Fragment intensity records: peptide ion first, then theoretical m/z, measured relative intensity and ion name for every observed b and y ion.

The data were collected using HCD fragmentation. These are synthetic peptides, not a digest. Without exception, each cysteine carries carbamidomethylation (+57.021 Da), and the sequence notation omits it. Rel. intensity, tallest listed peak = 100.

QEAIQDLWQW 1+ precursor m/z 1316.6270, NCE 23
258.108: I = 1 b_2
333.156: I = 6 y_2
442.230: I = 7 b_4
519.235: I = 13 y_3
570.288: I = 14 b_5
632.319: I = 3 y_4
685.315: I = 27 b_6
747.346: I = 6 y_5
798.399: I = 63 b_7
875.405: I = 29 y_6
984.479: I = 91 b_8
988.489: I = 9 y_7
1059.526: I = 8 y_8
1112.537: I = 100 b_9
1188.568: I = 2 y_9

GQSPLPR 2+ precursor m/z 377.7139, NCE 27
175.119: I = 6 y_1
186.087: I = 46 b_2
241.658: I = 29 y_4^2+
272.172: I = 30 y_2
273.119: I = 11 b_3
285.174: I = 7 y_5^2+
385.256: I = 12 y_3
482.309: I = 92 y_4
569.341: I = 100 y_5

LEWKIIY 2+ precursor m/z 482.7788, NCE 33
182.081: I = 100 y_1
243.134: I = 58 b_2
295.165: I = 15 y_2
429.213: I = 9 b_3
536.344: I = 21 y_4
557.308: I = 59 b_4
670.392: I = 81 b_5
722.424: I = 36 y_5
783.476: I = 18 b_6
851.466: I = 12 y_6

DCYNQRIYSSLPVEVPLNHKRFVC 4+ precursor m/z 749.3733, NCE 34
179.048: I = 41 y_1
276.065: I = 45 b_2
278.117: I = 4 y_2
419.169: I = 29 b_6^2+
423.724: I = 5 y_6^2+
439.128: I = 5 b_3
475.711: I = 14 b_7^2+
480.745: I = 7 y_7^2+
532.289: I = 31 y_13^3+
537.287: I = 3 y_8^2+
553.171: I = 2 b_4
557.243: I = 9 b_8^2+
581.286: I = 13 y_4
585.814: I = 86 y_9^2+
600.759: I = 4 b_9^2+
635.348: I = 27 y_10^2+
644.275: I = 3 b_10^2+
681.230: I = 1 b_5
682.359: I = 2 y_17^3+
699.869: I = 34 y_11^2+
749.403: I = 52 y_12^2+
772.088: I = 1 y_19^3+
797.930: I = 100 y_13^2+
814.774: I = 1 y_20^3+
837.331: I = 13 b_6
846.440: I = 9 y_6
852.788: I = 2 y_21^3+
854.472: I = 2 y_14^2+
897.988: I = 2 y_15^2+
907.143: I = 5 y_22^3+
941.504: I = 3 y_16^2+
950.415: I = 14 b_7
960.483: I = 9 y_7
1023.035: I = 2 y_17^2+
1073.567: I = 3 y_8
1113.478: I = 4 b_8
1170.620: I = 56 y_9
1200.510: I = 1 b_9
1287.542: I = 6 b_10
1398.731: I = 2 y_11
1400.626: I = 2 b_11

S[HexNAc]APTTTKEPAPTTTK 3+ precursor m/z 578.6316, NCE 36
147.113: I = 13 y_1
248.160: I = 14 y_2
349.208: I = 12 y_3
547.309: I = 58 y_5
587.819: I = 8 y_11^2+
618.346: I = 7 y_6
638.343: I = 16 y_12^2+
686.870: I = 100 y_13^2+
715.398: I = 73 y_7
844.441: I = 23 y_8
972.536: I = 14 y_9
1073.584: I = 16 y_10
1174.631: I = 10 y_11
1275.679: I = 9 y_12
1372.732: I = 10 y_13

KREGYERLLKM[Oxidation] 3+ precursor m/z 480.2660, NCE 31
166.053: I = 37 y_1
285.203: I = 1 b_2
294.148: I = 5 y_2
338.712: I = 4 y_5^2+
414.246: I = 1 b_3
460.241: I = 8 b_7^2+
513.276: I = 2 y_8^2+
516.783: I = 6 b_8^2+
520.316: I = 2 y_4
573.325: I = 26 b_9^2+
577.797: I = 1 y_9^2+
637.372: I = 100 b_10^2+
763.373: I = 3 b_6

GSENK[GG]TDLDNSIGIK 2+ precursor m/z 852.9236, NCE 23
147.113: I = 12 y_1
260.197: I = 7 y_2
317.218: I = 38 y_3
388.146: I = 6 b_4
430.302: I = 8 y_4
517.334: I = 10 y_5
630.284: I = 49 b_5
631.377: I = 21 y_6
659.354: I = 20 y_11^2+
716.376: I = 40 y_12^2+
723.329: I = 7 b_13^2+
731.332: I = 23 b_6
746.404: I = 27 y_7
779.871: I = 6 b_14^2+
780.897: I = 23 y_13^2+
824.413: I = 26 y_14^2+
846.359: I = 15 b_7
859.488: I = 24 y_8
959.443: I = 18 b_8
974.515: I = 51 y_9
1074.470: I = 16 b_9
1075.563: I = 100 y_10
1188.513: I = 7 b_10
1275.545: I = 8 b_11
1317.701: I = 15 y_11
1388.629: I = 16 b_12
1445.650: I = 5 b_13
1558.734: I = 8 b_14

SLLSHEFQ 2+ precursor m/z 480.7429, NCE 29
147.076: I = 38 y_1
201.123: I = 64 b_2
294.145: I = 5 y_2
314.207: I = 2 b_3
380.685: I = 4 y_6^2+
437.227: I = 4 y_7^2+
538.298: I = 3 b_5
560.246: I = 27 y_4
647.278: I = 40 y_5
667.341: I = 21 b_6
760.362: I = 100 y_6
814.409: I = 10 b_7

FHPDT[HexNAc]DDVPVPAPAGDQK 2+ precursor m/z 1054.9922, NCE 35
147.113: I = 2 y_1
275.171: I = 10 y_2
285.135: I = 100 b_2
447.220: I = 7 y_4
497.214: I = 3 b_4
518.257: I = 3 y_5
615.310: I = 73 y_6
686.347: I = 6 y_7
783.400: I = 92 y_8
882.468: I = 2 y_9
979.521: I = 55 y_10
1078.589: I = 10 y_11
1193.616: I = 3 y_12

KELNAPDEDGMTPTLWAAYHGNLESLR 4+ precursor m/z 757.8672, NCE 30
175.119: I = 13 y_1
371.229: I = 3 b_3
375.235: I = 6 y_3
463.246: I = 12 y_8^2+
485.272: I = 4 b_4
535.243: I = 3 b_10^2+
544.778: I = 4 y_9^2+
556.309: I = 19 b_5
576.634: I = 18 y_15^3+
580.296: I = 10 y_10^2+
610.316: I = 3 y_16^3+
615.815: I = 18 y_11^2+
651.288: I = 14 b_12^2+
708.855: I = 38 y_12^2+
731.405: I = 8 y_6
754.360: I = 9 y_20^3+
765.397: I = 18 y_13^2+
768.389: I = 14 b_7
788.426: I = 35 y_7
815.920: I = 19 y_14^2+
864.447: I = 100 y_15^2+
897.431: I = 9 b_8
914.971: I = 19 y_16^2+
925.485: I = 24 y_8
935.438: I = 4 b_17^2+
1052.488: I = 4 b_19^2+
1066.515: I = 6 y_19^2+
1069.480: I = 31 b_10
1088.548: I = 19 y_9
1159.585: I = 13 y_10
1200.520: I = 8 b_11
1230.623: I = 15 y_11
1301.568: I = 9 b_12
1416.702: I = 8 y_12

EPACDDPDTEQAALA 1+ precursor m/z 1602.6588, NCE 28
473.272: I = 9 y_5
573.197: I = 3 b_5
688.224: I = 18 b_6
900.304: I = 28 b_8
915.442: I = 100 y_9
1001.352: I = 35 b_9
1030.469: I = 13 y_10
1130.394: I = 58 b_10
1258.453: I = 51 b_11
1305.526: I = 12 y_12
1329.490: I = 74 b_12
1376.563: I = 6 y_13
1400.527: I = 82 b_13
1473.616: I = 4 y_14
1513.611: I = 89 b_14

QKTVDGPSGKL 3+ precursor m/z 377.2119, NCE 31
132.102: I = 17 y_1
251.155: I = 69 y_5^2+
257.161: I = 4 b_2
260.197: I = 33 y_2
279.666: I = 11 y_6^2+
286.656: I = 2 b_5^2+
317.218: I = 32 y_3
358.208: I = 5 b_3
404.250: I = 100 y_4
457.277: I = 8 b_4
499.767: I = 5 b_10^2+
501.303: I = 36 y_5
558.325: I = 40 y_6
572.304: I = 4 b_5
629.325: I = 9 b_6
673.352: I = 20 y_7
772.420: I = 12 y_8

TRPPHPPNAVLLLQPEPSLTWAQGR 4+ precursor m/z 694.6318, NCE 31
175.119: I = 1 y_1
232.140: I = 2 y_2
258.156: I = 4 b_2
360.199: I = 2 y_3
431.236: I = 9 y_4
449.238: I = 2 b_8^2+
484.757: I = 12 b_9^2+
508.270: I = 24 y_9^2+
534.291: I = 43 b_10^2+
589.320: I = 20 b_5
590.833: I = 100 b_11^2+
617.315: I = 11 y_5
621.317: I = 5 y_11^2+
647.375: I = 92 b_12^2+
703.917: I = 26 b_13^2+
718.363: I = 17 y_6
767.946: I = 30 b_14^2+
831.447: I = 6 y_7
880.994: I = 4 b_16^2+
918.479: I = 8 y_8
1015.532: I = 75 y_9
1067.574: I = 3 b_10
1144.575: I = 2 y_10
1180.659: I = 5 b_11
1241.627: I = 27 y_11
1293.743: I = 3 b_12
1406.827: I = 3 b_13
1534.885: I = 1 b_14

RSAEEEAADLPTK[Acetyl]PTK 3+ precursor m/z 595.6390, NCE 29
147.113: I = 4 y_1
248.160: I = 2 y_2
287.135: I = 1 b_5^2+
315.178: I = 2 b_3
345.213: I = 20 y_3
351.656: I = 7 b_6^2+
357.213: I = 39 y_6^2+
387.175: I = 14 b_7^2+
413.755: I = 5 y_7^2+
422.693: I = 5 b_8^2+
444.220: I = 7 b_4
480.207: I = 3 b_9^2+
515.319: I = 6 y_4
573.263: I = 13 b_5
616.366: I = 9 y_5
702.305: I = 40 b_6
713.419: I = 100 y_6
773.342: I = 30 b_7
826.503: I = 9 y_7
844.380: I = 7 b_8
941.530: I = 12 y_8
959.406: I = 80 b_9
1012.567: I = 5 y_9
1072.491: I = 10 b_10
1083.604: I = 1 y_10
1270.591: I = 2 b_12